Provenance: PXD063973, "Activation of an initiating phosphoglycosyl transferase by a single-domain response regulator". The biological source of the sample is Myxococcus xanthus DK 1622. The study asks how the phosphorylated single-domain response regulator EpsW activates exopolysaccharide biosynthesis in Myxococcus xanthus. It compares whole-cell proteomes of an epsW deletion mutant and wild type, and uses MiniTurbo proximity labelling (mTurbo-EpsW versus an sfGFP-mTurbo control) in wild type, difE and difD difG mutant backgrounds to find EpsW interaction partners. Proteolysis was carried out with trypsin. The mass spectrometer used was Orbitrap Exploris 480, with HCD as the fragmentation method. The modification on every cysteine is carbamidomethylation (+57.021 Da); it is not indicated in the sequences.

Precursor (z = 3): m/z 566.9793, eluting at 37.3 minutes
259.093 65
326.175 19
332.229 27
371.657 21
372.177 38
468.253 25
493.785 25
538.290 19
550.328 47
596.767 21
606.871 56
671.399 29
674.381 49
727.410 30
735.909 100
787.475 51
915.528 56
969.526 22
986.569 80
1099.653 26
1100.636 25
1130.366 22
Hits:
* DIEELLAQINDIGKK (0.99)
Chemical formula: C74H127N19O26 | Calculated mass: 1697.9200 Da | Precursor mass error: -2.3 ppm | Backbone bonds with an ion: 9 of 14 | Protein: PilO (pilO, Q306N4) | Neutral mass: 1697.916 Da | Order not fixed by the main ion series: D1-I2, N10-I12, G13-K15
Peaks accounted for: 332.229 [y3], 674.381 [y6], 787.475 [y7], 915.528 [y8], 986.569 [y9], 493.785 [y9^2], 1099.653 [y10], 550.328 [y10^2], 606.871 [y11^2], 671.399 [y12^2], 735.909 [y13^2], 969.526 [y9-NH3], 727.410 [y13-NH3^2], 259.093 [internal EE], 372.177 [internal IEE]